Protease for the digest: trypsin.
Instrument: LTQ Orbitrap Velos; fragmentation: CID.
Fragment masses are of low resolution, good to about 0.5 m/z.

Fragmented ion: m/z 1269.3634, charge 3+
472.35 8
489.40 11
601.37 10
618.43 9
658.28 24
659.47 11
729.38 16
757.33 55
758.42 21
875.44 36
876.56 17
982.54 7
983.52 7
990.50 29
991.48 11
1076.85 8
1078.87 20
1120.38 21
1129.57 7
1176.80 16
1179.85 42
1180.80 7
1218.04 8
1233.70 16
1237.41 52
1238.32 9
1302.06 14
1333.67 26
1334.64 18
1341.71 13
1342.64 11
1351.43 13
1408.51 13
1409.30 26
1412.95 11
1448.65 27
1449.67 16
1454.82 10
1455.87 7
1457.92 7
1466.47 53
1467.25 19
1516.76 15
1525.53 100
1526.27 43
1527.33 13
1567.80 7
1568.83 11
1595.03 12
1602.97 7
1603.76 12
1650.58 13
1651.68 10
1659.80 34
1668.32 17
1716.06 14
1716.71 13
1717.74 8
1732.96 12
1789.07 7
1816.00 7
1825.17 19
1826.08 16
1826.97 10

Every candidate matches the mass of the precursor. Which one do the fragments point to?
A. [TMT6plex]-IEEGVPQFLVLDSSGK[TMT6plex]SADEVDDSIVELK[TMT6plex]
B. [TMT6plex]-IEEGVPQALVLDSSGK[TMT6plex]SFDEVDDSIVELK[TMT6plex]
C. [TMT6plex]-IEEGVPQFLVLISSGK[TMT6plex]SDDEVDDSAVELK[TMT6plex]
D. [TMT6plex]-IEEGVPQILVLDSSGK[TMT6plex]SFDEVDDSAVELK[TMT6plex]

Choose C, [TMT6plex]-IEEGVPQFLVLISSGK[TMT6plex]SDDEVDDSAVELK[TMT6plex]. A count of matched b and y ions gives 18 for A, 14 for B, 33 for C and 24 for D.

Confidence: 99%
Identified fragments: 472.35 is b2 or y2-NH3 | 489.40 is y2 | 601.37 is b3 | 618.43 is y3 | 658.28 is b4 | 659.47 is b4 isotope | 729.38 is a5 | 757.33 is b5 | 758.42 is b5 isotope | 875.44 is y6 | 876.56 is y6 isotope | 982.54 is b7 | 990.50 is y7 | 991.48 is y7 isotope | 1076.85 is y16++ | 1078.87 is b16++ | 1120.38 is y17++ | 1129.57 is b8 | 1176.80 is y18++ | 1179.85 is b18++ | 1237.41 is b19++ | 1302.06 is b20++ | 1333.67 is y10 | 1334.64 is y10 isotope | 1341.71 is b10 | 1342.64 is b10 isotope | 1351.43 is b21++ | 1408.51 is b22++ | 1412.95 is y22++ | 1448.65 is y11 | 1449.67 is y11 isotope | 1454.82 is b11 | 1455.87 is b11 isotope | 1466.47 is b23++ | 1516.76 is y24-NH3++ or y24-H2O++ | 1525.53 is y24++ | 1567.80 is b12 | 1595.03 is b26++ or y26-NH3++ | 1603.76 is y26++ | 1650.58 is y13 or b27-H2O++ | 1659.80 is b27++ | 1668.32 is y27++ | 1716.06 is b28++